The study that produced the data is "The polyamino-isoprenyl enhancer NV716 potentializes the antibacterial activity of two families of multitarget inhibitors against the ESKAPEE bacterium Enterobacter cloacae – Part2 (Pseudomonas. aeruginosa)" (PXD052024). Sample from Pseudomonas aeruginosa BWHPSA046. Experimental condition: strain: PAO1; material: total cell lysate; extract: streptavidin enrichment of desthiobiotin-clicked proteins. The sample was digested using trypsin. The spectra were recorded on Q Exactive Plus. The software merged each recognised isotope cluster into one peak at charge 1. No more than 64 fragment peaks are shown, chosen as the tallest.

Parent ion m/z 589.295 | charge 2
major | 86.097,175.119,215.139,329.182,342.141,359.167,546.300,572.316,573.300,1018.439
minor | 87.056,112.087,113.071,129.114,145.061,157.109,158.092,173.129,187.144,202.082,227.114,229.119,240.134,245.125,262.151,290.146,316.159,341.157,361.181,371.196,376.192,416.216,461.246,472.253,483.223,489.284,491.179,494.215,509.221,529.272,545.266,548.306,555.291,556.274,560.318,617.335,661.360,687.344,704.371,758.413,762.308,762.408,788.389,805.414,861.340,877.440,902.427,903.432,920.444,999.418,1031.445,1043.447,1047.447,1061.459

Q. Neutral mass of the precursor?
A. In daltons, 1176.575, from (m/z − 1.00728) × 2.

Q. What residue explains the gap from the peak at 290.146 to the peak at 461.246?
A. The residue matching the gap of 171.100 is lysine (K) with carbamylation, residue mass 171.101.

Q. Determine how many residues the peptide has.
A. The peptide has 11 residues.

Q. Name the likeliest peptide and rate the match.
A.
* GSLDTSGVK[+43.0058]DR 90%

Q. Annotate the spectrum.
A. {"86.097": "imm L/I", "112.087": "imm R-NH3", "129.114": "imm R", "145.061": "b2", "157.109": "y1-H2O", "158.092": "y1-NH3", "175.119": "y1", "240.134": "b3-H2O", "290.146": "y2", "461.246": "y3", "560.318": "y4", "617.335": "y5", "687.344": "y6-NH3", "704.371": "y6", "788.389": "y7-NH3", "805.414": "y7", "902.427": "y8-H2O", "920.444": "y8"}

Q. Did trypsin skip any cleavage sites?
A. Missed cleavages: none.

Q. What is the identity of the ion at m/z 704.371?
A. m/z 704.371 represents y6, namely the last 6 residues (SGVKDR), charge 1+.